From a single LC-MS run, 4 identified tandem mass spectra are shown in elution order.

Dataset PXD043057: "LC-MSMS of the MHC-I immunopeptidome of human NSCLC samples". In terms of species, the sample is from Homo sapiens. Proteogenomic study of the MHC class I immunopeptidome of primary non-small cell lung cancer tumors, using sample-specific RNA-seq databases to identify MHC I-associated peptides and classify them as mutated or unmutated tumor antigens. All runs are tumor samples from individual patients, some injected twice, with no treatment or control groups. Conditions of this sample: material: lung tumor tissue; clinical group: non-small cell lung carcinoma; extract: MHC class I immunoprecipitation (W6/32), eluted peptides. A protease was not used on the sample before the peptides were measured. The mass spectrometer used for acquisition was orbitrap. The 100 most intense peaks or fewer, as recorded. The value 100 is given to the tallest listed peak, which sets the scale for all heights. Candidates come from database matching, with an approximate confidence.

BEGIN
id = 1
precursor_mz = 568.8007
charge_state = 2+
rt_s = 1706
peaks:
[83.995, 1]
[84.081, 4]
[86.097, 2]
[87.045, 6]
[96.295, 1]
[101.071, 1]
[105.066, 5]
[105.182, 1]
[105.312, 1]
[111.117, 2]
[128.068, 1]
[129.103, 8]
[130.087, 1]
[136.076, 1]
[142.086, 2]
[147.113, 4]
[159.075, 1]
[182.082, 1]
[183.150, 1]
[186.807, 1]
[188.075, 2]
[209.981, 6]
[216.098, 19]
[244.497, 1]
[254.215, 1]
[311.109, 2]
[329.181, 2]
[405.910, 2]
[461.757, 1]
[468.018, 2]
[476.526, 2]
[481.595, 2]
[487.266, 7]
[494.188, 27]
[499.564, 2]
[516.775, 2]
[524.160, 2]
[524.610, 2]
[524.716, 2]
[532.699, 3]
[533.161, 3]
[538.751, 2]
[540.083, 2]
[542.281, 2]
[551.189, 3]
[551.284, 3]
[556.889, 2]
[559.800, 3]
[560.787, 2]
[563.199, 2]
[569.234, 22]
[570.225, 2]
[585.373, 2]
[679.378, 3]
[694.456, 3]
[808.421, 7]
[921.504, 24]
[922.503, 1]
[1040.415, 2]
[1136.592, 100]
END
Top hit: SQIEKFQEK
Confidence: 0.99
Annotation:
84.081,immonium K-NH3
86.097,immonium L/I
101.071,immonium Q
129.103,y1-H2O
130.087,y1-NH3
147.113,y1
216.098,b2
329.181,b3
516.775,y8-NH3²⁺
551.284,y4
559.800,p-H2O²⁺
679.378,y5
808.421,y6
921.504,y7
922.503,y7 iso1
1136.592,p

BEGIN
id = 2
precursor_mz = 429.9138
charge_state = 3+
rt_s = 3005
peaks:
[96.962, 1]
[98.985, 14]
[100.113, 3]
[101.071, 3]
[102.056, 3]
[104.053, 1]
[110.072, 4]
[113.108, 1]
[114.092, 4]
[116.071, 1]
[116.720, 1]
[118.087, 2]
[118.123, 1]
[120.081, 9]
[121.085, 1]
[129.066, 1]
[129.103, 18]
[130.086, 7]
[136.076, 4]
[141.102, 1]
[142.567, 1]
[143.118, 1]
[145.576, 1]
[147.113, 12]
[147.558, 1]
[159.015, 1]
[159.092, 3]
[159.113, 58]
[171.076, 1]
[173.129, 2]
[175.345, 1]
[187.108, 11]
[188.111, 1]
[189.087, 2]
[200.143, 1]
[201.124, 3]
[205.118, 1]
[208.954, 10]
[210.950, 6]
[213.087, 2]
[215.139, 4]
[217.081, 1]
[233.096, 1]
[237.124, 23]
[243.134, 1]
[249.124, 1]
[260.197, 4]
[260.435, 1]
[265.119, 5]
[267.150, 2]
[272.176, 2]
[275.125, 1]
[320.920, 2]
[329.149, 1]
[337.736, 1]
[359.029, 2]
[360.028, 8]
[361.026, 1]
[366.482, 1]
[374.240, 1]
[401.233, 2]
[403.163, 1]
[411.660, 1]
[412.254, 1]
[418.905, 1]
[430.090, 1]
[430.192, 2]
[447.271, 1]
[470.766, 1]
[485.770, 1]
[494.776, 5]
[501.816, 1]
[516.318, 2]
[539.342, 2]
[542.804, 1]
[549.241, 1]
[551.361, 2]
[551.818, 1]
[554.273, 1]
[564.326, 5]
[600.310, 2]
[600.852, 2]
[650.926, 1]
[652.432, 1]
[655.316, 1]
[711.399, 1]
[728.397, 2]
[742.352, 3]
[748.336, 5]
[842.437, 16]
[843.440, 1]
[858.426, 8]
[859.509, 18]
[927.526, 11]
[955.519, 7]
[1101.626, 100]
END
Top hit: SVLEVRTENLK
Confidence: 0.99
Annotation:
102.056,immonium E
129.103,y1-H2O
130.086,y1-NH3
147.113,y1
159.113,a2
187.108,b2
188.111,b2 iso1
215.139,int. LE-CO
243.134,int. LE
260.197,y2
374.240,y3
485.770,y8-H2O²⁺
494.776,y8²⁺
542.804,y9-NH3²⁺
600.852,y10²⁺
859.509,y7
1101.626,y9

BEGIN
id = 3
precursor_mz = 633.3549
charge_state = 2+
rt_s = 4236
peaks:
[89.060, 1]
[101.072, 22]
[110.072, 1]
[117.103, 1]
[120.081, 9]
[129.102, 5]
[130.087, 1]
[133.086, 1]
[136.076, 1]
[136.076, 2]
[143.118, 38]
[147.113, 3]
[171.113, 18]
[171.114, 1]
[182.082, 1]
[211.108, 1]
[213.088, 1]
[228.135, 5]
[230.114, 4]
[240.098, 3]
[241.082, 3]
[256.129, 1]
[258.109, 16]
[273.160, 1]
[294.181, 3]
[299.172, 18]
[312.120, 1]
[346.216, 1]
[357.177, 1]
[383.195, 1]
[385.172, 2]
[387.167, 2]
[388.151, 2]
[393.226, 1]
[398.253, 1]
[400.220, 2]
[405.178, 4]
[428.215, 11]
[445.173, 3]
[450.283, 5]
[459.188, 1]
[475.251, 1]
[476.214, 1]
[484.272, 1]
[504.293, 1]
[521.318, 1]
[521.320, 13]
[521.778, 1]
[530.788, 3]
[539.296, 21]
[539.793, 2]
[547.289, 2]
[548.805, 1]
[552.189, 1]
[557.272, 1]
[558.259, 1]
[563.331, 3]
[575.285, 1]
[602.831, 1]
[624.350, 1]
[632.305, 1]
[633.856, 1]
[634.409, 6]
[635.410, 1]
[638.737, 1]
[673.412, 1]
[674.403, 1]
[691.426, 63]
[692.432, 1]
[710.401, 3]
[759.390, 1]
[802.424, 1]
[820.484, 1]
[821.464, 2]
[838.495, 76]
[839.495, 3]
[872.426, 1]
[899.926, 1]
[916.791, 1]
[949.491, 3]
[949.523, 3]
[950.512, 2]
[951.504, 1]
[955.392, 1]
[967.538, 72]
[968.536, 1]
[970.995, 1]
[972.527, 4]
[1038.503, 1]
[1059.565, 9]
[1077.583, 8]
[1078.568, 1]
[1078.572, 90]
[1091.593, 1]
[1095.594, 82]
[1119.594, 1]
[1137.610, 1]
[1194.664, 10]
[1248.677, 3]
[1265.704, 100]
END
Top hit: AVQEFGLARFK
Confidence: 0.99
Annotation:
101.072,immonium Q
120.081,immonium F
129.102,y1-H2O
130.087,y1-NH3
143.118,a2
147.113,y1
171.113,b2
228.135,int. VQ
230.114,int. QE-CO
240.098,int. QE-H2O
258.109,int. QE
294.181,y2
299.172,b3
346.216,y6²⁺
357.177,int. VQE
387.167,int. QEF-H2O
398.253,int. GLAR
400.220,a4
405.178,int. QEF
428.215,b4
450.283,y3
484.272,y8²⁺
504.293,y4-NH3
521.320,y4
539.296,y9-H2O²⁺
547.289,a5
557.272,b5-H2O
558.259,b5-NH3
575.285,b5
624.350,p-H2O²⁺
674.403,y6-NH3
691.426,y6
692.432,y6 iso1
821.464,y7-NH3
838.495,y7
839.495,y7 iso1
949.523,y8-H2O
950.512,y8-NH3
967.538,y8
968.536,y8 iso1
972.527,b9
1077.583,y9-H2O
1078.568,y9-NH3
1095.594,y9
1119.594,b10
1194.664,y10
1265.704,p

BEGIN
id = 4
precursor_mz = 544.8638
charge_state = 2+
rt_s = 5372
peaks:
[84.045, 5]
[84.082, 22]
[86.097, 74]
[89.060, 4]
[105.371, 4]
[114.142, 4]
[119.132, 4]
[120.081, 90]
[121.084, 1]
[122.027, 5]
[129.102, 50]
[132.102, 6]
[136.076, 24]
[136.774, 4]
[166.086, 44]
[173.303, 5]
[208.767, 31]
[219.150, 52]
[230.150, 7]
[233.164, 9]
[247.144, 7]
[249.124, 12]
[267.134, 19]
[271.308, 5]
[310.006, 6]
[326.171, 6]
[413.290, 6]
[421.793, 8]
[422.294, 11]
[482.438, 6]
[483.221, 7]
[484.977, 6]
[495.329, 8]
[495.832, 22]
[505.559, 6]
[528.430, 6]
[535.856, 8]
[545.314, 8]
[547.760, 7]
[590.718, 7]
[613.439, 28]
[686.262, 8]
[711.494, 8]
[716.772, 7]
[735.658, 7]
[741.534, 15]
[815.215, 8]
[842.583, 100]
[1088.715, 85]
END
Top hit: VFTKIRLVL
Confidence: 0.99
Annotation:
84.082,immonium K-NH3
86.097,immonium L/I
120.081,immonium F
121.084,immonium F iso1
132.102,y1
219.150,a2
230.150,int. TK
247.144,b2
249.124,int. FT
421.793,y7²⁺
495.329,y8²⁺
535.856,p-H2O²⁺
613.439,y5
741.534,y6
842.583,y7
1088.715,p